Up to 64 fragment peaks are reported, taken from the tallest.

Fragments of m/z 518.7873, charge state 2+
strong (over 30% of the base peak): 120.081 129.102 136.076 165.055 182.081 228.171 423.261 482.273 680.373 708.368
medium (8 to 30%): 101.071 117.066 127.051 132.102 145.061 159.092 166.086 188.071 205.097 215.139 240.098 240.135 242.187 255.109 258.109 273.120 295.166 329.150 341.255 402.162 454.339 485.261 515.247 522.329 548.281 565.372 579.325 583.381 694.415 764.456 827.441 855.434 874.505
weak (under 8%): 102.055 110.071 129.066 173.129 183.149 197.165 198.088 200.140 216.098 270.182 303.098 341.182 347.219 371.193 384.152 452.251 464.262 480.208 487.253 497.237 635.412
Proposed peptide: GSQEIVKLY (confidence 99%)
Mods: none
Formula: C47H77N11O15
Matched intensity: 35%
Bond coverage: 7 of 8
Organism: Caenorhabditis elegans
Observed mass: 1035.560 Da
Peptide ends: one end was not made by the enzyme
Annotation: imm(Q) at 101.07; imm(E) at 102.06; a2 at 117.07; b2-H2O at 127.05; imm(Y) at 136.08; b2 at 145.06; y1 at 182.08; b3-H2O at 255.11; b3 at 273.12; y2 at 295.17; int. IVK at 341.26; int. QEI at 371.19; b4-H2O at 384.15; b4 at 402.16; y3 at 423.26; int. IVKL at 454.34; a5 at 487.25; b5-H2O at 497.24; b5 at 515.25; y4 at 522.33; y5 at 635.41; y6 at 764.46; y7-H2O at 874.51

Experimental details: This sample is of Caenorhabditis elegans origin. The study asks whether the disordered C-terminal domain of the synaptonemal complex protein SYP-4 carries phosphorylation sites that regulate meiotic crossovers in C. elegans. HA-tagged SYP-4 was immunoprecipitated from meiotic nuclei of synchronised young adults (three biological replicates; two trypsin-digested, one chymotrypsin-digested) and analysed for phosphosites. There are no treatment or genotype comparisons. Cleavage enzyme: chymotrypsin.